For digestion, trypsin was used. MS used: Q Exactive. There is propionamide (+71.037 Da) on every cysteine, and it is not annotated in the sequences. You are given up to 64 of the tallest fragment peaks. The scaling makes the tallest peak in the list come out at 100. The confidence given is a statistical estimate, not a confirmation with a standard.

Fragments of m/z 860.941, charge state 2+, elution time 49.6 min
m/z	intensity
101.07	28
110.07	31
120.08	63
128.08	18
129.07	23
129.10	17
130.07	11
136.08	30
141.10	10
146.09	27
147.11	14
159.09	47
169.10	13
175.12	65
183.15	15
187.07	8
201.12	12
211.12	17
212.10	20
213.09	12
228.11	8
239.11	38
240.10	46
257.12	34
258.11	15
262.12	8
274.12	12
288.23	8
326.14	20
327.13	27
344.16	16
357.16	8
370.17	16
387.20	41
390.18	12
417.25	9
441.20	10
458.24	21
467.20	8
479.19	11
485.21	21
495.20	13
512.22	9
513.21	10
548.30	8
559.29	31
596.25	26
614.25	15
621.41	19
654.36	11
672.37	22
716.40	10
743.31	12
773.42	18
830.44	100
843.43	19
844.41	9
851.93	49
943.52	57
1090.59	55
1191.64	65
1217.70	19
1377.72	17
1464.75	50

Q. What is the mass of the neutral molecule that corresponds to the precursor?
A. Computed: 1719.867 Da. Method: (m/z − 1.00728) × 2.

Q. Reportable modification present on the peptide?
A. Negative.

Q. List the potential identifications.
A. QQSWTFLGTLTAPDR
Probability correct: 0.99

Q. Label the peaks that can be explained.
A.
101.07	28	a1
110.07	31	?
120.08	63	Imm-F
128.08	18	?
129.07	23	?
129.10	17	?
130.07	11	?
136.08	30	?
141.10	10	int AP-CO
146.09	27	?
147.11	14	?
159.09	47	Imm-W
169.10	13	int AP
175.12	65	y1
183.15	15	?
187.07	8	?
201.12	12	?
211.12	17	?
212.10	20	?
213.09	12	int PD
228.11	8	?
239.11	38	b2-H2O
240.10	46	b2-NH3
257.12	34	b2
258.11	15	?
262.12	8	?
274.12	12	int SW
288.23	8	?
326.14	20	b3-H2O
327.13	27	b3-NH3
344.16	16	b3
357.16	8	?
370.17	16	y3-NH3
387.20	41	y3
390.18	12	?
417.25	9	?
441.20	10	?
458.24	21	y4
467.20	8	?
479.19	11	?
485.21	21	?
495.20	13	?
512.22	9	b4-H2O
513.21	10	b4-NH3
548.30	8	?
559.29	31	y5
596.25	26	?
614.25	15	b5-NH3
621.41	19	?
654.36	11	y6-H2O
672.37	22	y6
716.40	10	?
743.31	12	?
773.42	18	y7
830.44	100	y8
843.43	19	?
844.41	9	?
851.93	49	p-H2O(2+)
943.52	57	y9
1090.59	55	y10
1191.64	65	y11
1217.70	19	?
1377.72	17	y12
1464.75	50	y13

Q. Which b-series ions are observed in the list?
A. b2 and b3.

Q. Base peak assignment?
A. Peak at m/z 830.44, assigned y8: the last 8 residues (GTLTAPDR), charge 1+.

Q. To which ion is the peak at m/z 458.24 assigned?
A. The ion observed at m/z 458.24 is y4. It represents the last 4 residues (APDR), charge 1+.